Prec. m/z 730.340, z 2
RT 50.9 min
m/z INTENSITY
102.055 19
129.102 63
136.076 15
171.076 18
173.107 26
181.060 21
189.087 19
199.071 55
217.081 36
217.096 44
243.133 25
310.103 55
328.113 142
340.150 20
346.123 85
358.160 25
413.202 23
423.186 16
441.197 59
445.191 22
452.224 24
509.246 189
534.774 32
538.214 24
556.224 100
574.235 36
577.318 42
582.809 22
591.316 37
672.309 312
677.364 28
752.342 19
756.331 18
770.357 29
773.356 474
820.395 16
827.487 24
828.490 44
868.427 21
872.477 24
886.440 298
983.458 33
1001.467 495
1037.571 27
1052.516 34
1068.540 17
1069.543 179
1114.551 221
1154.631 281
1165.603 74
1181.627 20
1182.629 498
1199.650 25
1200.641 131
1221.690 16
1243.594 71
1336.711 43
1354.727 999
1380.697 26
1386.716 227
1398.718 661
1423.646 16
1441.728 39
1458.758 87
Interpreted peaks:
| m/z | ion |
|---|---|
| 452.224 | y3 |
| 509.246 | y4 |
| 672.309 | y5 |
| 773.356 | y6 |
| 886.440 | y7 |
| 1001.467 | y8 |
| 1114.551 | y9 |
| 1243.594 | y10 |
| 217.081 | b2 |
| 346.123 | b3 |
| 574.235 | b5 |
| 756.331 | y6-NH3 |
| 868.427 | y7-H2O |
| 983.458 | y8-H2O |
| 199.071 | b2-H2O |
| 328.113 | b3-H2O |
| 441.197 | b4-H2O |
| 556.224 | b5-H2O |
| 770.357 | b7-H2O |
| 102.055 | a1 |
| 189.087 | a2 |
| 243.133 | internal EL |
| 340.150 | internal ELD-H2O |
| 358.160 | internal ELD |
| 445.191 | internal SELD |
| 136.076 | Y immonium |
Sequence: ESELDLTYGNRY, 99%
Mods: none
Share of listed intensity explained: 42%
Bonds covered: 8 of 11
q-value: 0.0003
Measured neutral mass: 1458.665 Da
Residues the ladder does not order: E1-S2, N10-Y12

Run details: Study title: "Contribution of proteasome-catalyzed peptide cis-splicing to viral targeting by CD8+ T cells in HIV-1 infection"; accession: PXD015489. Species sampled: Homo sapiens. Sample conditions: strain: C8166; material: T cell line cells; treatment: uninfected; extract: HLA class I-bound peptides (W6/32 immunoprecipitation). Which protease was used? None; the peptides were measured undigested. Data acquired on Orbitrap Fusion Lumos.